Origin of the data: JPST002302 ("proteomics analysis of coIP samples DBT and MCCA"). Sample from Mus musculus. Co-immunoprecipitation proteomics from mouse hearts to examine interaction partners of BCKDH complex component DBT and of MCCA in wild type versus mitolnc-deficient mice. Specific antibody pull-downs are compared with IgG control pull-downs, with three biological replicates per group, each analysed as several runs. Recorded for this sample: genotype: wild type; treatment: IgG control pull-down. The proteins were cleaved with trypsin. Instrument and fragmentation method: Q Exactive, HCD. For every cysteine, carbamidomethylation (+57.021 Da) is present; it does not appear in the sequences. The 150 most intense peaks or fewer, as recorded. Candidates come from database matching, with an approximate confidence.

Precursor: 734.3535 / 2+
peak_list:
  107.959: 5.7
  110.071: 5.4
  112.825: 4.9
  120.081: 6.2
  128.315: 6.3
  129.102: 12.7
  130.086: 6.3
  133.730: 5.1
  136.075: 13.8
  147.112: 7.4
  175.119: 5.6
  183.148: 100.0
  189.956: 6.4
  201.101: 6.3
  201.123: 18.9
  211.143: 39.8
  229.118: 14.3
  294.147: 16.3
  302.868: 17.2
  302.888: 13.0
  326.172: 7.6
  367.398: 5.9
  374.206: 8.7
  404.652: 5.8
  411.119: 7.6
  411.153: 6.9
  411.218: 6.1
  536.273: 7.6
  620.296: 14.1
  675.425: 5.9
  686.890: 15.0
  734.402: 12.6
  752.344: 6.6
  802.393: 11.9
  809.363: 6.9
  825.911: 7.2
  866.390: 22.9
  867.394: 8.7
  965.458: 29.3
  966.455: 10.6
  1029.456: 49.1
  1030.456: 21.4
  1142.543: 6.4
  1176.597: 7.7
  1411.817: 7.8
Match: VQ[Deamidated]PIYGGTN[Deamidated]EIM[Oxidation]K 98%
Mods: deamidation on Q2, deamidation on N9 and oxidation on M12; Elemental formula: C64H102N14O23S; Mass error: -2.6 ppm; Share of listed intensity explained: 49%; Bond coverage: 9 of 12; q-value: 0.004; Organism: Mus musculus; Observed mass: 1466.692 Da
Peak assignments:
1029.456  y9
965.458  y9-CH4SO
866.390  y8
1030.456  y9 13C
201.123  a2
294.147  y2
229.118  b2
620.296  y11++
136.075  immonium Y
129.102  y1-H2O
802.393  y8-CH4SO
966.455  y9-CH4SO 13C
374.206  int PIY
867.394  y8 13C
536.273  y4
326.172  b3
147.112  y1
809.363  y7
752.344  y6
1142.543  y10
130.086  y1-NH3